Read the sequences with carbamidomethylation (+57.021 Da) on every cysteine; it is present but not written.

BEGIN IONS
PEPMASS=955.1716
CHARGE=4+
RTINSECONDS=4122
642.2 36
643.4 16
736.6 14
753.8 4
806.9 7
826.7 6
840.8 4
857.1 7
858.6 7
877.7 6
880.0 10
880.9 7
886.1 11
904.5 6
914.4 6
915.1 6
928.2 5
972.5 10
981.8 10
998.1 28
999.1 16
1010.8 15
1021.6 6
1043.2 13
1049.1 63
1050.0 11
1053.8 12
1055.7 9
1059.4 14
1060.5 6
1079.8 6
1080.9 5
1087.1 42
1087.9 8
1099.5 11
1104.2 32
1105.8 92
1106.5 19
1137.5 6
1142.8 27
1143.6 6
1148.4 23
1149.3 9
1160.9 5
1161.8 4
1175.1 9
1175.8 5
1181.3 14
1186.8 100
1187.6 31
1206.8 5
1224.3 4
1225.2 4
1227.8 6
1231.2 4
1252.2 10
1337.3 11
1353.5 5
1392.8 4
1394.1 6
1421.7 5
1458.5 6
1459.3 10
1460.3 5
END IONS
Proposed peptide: FLDQGLDDNYCRNPDGSERPWCYTTDPQIER (99%)
Modified residues: only the fixed ones
Theoretical neutral mass: 3816.6533 Da
Matched intensity: 53%
Bond coverage: 13 of 30
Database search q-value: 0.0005
Neutral mass: 3816.657 Da
Peak annotations:
  642.2 y5
  643.4 y5 iso1
  736.6 y18+++
  858.6 y7
  880.0 y21+++
  904.5 b8
  972.5 y23+++
  998.1 y16++
  1010.8 y24+++
  1049.1 b18++
  1055.7 y17++
  1059.4 b26+++
  1104.2 y18++
  1105.8 y27+++
  1148.4 y28+++
  1175.8 b20++
  1186.8 y29+++

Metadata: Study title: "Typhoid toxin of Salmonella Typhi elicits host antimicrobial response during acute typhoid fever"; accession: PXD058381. Sampled organism(s): Homo sapiens. Recorded for this sample: material: blood plasma, immunodepleted of 14 abundant proteins. The proteins were cleaved with trypsin. The fragmentation method was CID, and the measurements were made on LTQ Orbitrap Elite. Fragment masses are of low resolution, good to about 0.5 m/z.